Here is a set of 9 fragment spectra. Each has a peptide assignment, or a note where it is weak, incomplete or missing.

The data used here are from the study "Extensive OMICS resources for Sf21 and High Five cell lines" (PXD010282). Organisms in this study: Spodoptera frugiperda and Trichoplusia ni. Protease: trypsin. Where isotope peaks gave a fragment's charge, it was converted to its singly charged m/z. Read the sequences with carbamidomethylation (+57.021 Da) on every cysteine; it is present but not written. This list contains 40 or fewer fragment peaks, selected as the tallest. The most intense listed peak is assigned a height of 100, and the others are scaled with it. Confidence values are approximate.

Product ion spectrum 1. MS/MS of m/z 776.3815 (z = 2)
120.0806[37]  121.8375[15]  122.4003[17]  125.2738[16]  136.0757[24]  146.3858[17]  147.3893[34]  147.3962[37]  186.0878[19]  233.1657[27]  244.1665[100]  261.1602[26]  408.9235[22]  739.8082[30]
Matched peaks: 244.1665 = y_2 +PK, 261.1602 = b_2 +LF, 233.1657 = a_2, 120.0806 = imm. F
Possible identities:
  LFNEMM[Oxidation]IGENIPK (30%)
  LFNEM[Oxidation]MIGENIPK (30%)
The peaks do not settle the modification site.
Precursor neutral mass: 1550.748 Da

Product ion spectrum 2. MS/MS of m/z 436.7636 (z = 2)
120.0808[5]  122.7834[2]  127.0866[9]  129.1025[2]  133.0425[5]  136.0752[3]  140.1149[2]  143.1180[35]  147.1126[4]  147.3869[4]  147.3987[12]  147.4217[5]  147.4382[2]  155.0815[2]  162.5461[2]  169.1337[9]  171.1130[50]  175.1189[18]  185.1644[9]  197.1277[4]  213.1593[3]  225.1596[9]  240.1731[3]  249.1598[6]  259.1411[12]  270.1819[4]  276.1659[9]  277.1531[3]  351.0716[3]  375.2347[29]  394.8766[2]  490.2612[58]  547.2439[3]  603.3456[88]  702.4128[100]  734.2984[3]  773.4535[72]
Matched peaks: 175.1189 = y_1 +R, 276.1659 = y_2 +T, 375.2347 = y_3 +V, 490.2612 = y_4 +D, 603.3456 = y_5 +L, 702.4128 = y_6 +V, 773.4535 = y_7 +A, 171.1130 = b_2 +VA, 270.1819 = b_3 +V, 259.1411 = y_2-NH3, 143.1180 = a_2, 185.1644 = int(VL-CO), 213.1593 = int(VL)
Possible identities:
  VAVLDVTR (99%)
Monoisotopic mass: 871.5127 Da
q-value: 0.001
Precursor neutral mass: 871.513 Da
Order not shown by the fragments: none

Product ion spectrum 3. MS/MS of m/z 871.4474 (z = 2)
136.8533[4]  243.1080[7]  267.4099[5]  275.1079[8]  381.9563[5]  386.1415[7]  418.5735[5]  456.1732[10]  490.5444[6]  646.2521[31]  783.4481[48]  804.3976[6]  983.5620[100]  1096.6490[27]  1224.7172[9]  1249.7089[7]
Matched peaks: 783.4481 = y_7, 983.5620 = y_9 +IS, 1096.6490 = y_10 +I, 1224.7172 = y_11 +Q, 275.1079 = b_2 +[Acetyl]-MT, 646.2521 = b_5 +ENQ, 386.1415 = b_3-H2O, 243.1080 = int(NQ)
Possible identities:
  [Acetyl]-MTENQIISPANTRPK (90%)
Monoisotopic mass: 1740.8829 Da
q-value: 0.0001
From protein: Protein SGT1 homolog (LOC113502479, A0A7E5WGP1)
Position in protein: 1-15
Precursor neutral mass: 1740.880 Da
Order not shown by the fragments: M1-T2, E3-N4, I7-S8, P9-K15

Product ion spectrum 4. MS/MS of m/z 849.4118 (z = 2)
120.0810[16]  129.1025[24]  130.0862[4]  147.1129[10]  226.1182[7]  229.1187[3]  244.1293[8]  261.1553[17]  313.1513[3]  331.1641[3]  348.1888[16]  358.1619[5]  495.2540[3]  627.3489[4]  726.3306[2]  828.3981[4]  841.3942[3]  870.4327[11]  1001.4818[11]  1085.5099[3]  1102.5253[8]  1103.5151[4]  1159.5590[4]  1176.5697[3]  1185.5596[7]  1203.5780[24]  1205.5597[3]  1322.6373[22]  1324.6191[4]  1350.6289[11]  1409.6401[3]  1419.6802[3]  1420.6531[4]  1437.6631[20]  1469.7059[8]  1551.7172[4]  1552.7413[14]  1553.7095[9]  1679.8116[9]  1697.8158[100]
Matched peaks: 147.1129 = y_1 +K, 261.1553 = y_2 +N, 348.1888 = y_3 +S, 495.2540 = y_4 +F, 828.3981 = y_7 +MTT, 1469.7059 = y_12, 229.1187 = b_2 +LD, 358.1619 = b_3 +E, 627.3489 = b_5 +IR, 870.4327 = b_7 +NE, 1001.4818 = b_8 +M, 1102.5253 = b_9 +T, 1203.5780 = b_10 +T, 1350.6289 = b_11 +F, 1437.6631 = b_12 +S, 1551.7172 = b_13 +N, 129.1025 = y_1-H2O, 130.0862 = y_1-NH3, 244.1293 = y_2-NH3, 331.1641 = y_3-NH3, 1322.6373 = y_11-H2O, 1085.5099 = b_9-NH3, 1185.5596 = b_10-H2O, 1419.6802 = b_12-H2O, 1420.6531 = b_12-NH3, 1697.8158 = precursor, 120.0810 = imm. F
Possible identities:
  LDEIRNEMTTFSNK (99%)
Monoisotopic mass: 1696.8090 Da
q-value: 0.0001
Precursor neutral mass: 1696.809 Da
Order not shown by the fragments: L1-D2, I4-R5, N6-E7

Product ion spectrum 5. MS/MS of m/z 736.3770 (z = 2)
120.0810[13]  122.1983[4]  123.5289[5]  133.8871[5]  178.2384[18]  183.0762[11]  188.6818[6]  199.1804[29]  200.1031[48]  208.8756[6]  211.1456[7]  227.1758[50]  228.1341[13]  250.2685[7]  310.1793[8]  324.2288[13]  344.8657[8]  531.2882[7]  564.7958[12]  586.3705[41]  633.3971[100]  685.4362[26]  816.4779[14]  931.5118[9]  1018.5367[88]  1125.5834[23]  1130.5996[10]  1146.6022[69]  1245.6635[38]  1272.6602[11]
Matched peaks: 310.1793 = y_2 +YK, 633.3971 = y_5 +PLL, 1125.5834 = y_9, 1272.6602 = y_10 +F, 200.1031 = b_2 +AQ, 183.0762 = b_2-NH3, 324.2288 = int(PLL), 120.0810 = imm. F
Possible identities:
  AQFDDYVPLLYK (90%)
Monoisotopic mass: 1470.7395 Da
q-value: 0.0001
Precursor neutral mass: 1470.739 Da
Order not shown by the fragments: A1-Q2, D4-V7, P8-L10, Y11-K12

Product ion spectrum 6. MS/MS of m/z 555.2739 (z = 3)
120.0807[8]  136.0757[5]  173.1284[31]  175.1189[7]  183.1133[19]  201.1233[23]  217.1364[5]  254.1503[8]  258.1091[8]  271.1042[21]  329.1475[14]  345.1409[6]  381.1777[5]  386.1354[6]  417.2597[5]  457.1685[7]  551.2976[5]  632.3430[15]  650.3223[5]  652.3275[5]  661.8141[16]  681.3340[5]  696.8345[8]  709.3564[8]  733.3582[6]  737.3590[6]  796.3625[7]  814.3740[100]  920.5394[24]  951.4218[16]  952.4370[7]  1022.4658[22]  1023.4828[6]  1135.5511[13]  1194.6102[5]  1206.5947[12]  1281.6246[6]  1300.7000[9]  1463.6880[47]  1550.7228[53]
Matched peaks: 271.1042 = y_2 +HD, 386.1354 = y_3 +D, 457.1685 = y_4 +A, 814.3740 = y_7 +PFL, 951.4218 = y_8 +H, 1022.4658 = y_9 +A, 1135.5511 = y_10 +L, 1206.5947 = y_11 +A, 696.8345 = y_13(2+) +AD, 1463.6880 = y_14 +A, 1550.7228 = y_15 +S, 201.1233 = b_2 +IS, 796.3625 = y_7-H2O, 183.1133 = b_2-H2O, 254.1503 = b_3-H2O, 173.1284 = a_2, 258.1091 = int(AAD), 329.1475 = int(AADA), 345.1409 = int(SAAD), 681.3340 = int(PFLADH), 120.0807 = imm. F
Possible identities:
  ISAADALAHPFLADHD (99%)
Monoisotopic mass: 1662.8002 Da
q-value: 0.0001
From protein: non-specific serine/threonine protein kinase (LOC113494062, A0A7E5VIC4)
Position in protein: 444-459
Precursor neutral mass: 1662.800 Da
Order not shown by the fragments: A4-D5, P10-L12, H15-D16

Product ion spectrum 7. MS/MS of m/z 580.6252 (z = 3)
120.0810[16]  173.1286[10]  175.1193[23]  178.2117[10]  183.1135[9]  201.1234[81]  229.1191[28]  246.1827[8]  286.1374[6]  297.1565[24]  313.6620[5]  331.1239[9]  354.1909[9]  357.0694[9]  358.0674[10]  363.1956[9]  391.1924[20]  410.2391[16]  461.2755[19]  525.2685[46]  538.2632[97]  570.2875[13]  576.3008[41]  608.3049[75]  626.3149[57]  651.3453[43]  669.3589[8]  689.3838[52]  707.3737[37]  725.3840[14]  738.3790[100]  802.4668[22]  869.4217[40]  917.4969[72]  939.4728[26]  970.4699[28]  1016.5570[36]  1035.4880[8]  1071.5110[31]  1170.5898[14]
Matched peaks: 175.1193 = y_1 +R, 391.1924 = y_3 +TD, 538.2632 = y_4 +F, 651.3453 = y_5 +L, 738.3790 = y_6 +S, 869.4217 = y_7 +M, 970.4699 = y_8 +T, 1071.5110 = y_9 +T, 1170.5898 = y_10 +V, 229.1191 = b_2 +DL, 286.1374 = b_3 +G, 570.2875 = b_6 +QGV, 669.3589 = b_7 +V, 201.1234 = a_2, 120.0810 = imm. F
Possible identities:
  DLGQGVVTTMSLFTDR (99%)
Monoisotopic mass: 1738.8560 Da
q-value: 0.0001
From protein: ATP-citrate synthase (LOC113505697, A0A7E5WTZ2)
Position in protein: 470-485
Precursor neutral mass: 1738.854 Da
Order not shown by the fragments: D1-L2, Q4-V6, T14-D15

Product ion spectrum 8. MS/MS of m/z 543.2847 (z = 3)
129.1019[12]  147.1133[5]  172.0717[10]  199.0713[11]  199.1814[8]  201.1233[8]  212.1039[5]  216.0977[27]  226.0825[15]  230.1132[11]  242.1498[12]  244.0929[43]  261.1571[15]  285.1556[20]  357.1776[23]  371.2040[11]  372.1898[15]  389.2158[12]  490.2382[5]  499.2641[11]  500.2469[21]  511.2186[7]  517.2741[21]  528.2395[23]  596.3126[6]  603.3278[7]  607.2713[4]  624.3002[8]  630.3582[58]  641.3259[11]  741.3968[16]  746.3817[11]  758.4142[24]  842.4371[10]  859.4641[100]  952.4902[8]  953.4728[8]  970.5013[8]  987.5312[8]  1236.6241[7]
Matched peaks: 147.1133 = y_1 +K, 261.1571 = y_2 +N, 389.2158 = y_3 +Q, 517.2741 = y_4 +Q, 630.3582 = y_5 +L, 758.4142 = y_6 +Q, 859.4641 = y_7 +T, 987.5312 = y_8 +Q, 244.0929 = b_2 +NE, 357.1776 = b_3 +I, 528.2395 = b_5 +GN, 641.3259 = b_6 +L, 129.1019 = y_1-H2O, 371.2040 = y_3-H2O, 372.1898 = y_3-NH3, 499.2641 = y_4-H2O, 500.2469 = y_4-NH3, 741.3968 = y_6-NH3, 842.4371 = y_7-NH3, 970.5013 = y_8-NH3, 226.0825 = b_2-H2O, 511.2186 = b_5-NH3, 624.3002 = b_6-NH3, 216.0977 = a_2, 172.0717 = int(GN), 212.1039 = int(QT-H2O), 230.1132 = int(QT), 242.1498 = int(LQ), 285.1556 = int(IGN)
Possible identities:
  NEIGNLQTQLQQNK (99%)
Monoisotopic mass: 1626.8325 Da
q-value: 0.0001
From protein: Protein lava lamp-like (LOC113508037, A0A7E5X0V2)
Position in protein: 2139-2152
Precursor neutral mass: 1626.832 Da
Order not shown by the fragments: N1-E2, G4-N5

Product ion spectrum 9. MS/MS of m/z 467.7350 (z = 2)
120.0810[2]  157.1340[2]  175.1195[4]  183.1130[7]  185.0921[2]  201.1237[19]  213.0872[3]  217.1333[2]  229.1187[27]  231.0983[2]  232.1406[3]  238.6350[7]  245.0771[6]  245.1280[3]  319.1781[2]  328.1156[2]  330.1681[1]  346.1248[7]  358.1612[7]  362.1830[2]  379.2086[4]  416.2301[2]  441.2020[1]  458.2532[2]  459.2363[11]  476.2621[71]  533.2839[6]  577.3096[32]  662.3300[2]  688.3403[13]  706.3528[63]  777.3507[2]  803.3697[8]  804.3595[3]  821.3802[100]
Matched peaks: 175.1195 = y_1 +R, 232.1406 = y_2 +G, 379.2086 = y_3 +F, 476.2621 = y_4 +P, 238.6350 = y_4(2+), 577.3096 = y_5 +T, 706.3528 = y_6 +E, 821.3802 = y_7 +D, 229.1187 = b_2 +ID, 358.1612 = b_3 +E, 362.1830 = y_3-NH3, 458.2532 = y_4-H2O, 459.2363 = y_4-NH3, 688.3403 = y_6-H2O, 803.3697 = y_7-H2O, 804.3595 = y_7-NH3, 441.2020 = b_4-H2O, 201.1237 = a_2, 330.1681 = a_3, 213.0872 = int(ET-H2O), 217.1333 = int(PF-CO), 231.0983 = int(ET), 245.0771 = int(DE), 245.1280 = int(PF), 328.1156 = int(DET-H2O), 346.1248 = int(DET), 120.0810 = imm. F
Possible identities:
  IDETPFGR (99%)
Monoisotopic mass: 933.4556 Da
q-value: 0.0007
From protein: 18S rRNA aminocarboxypropyltransferase (LOC113502331, A0A7E5WG43)
Position in protein: 124-131
Precursor neutral mass: 933.455 Da
Order not shown by the fragments: none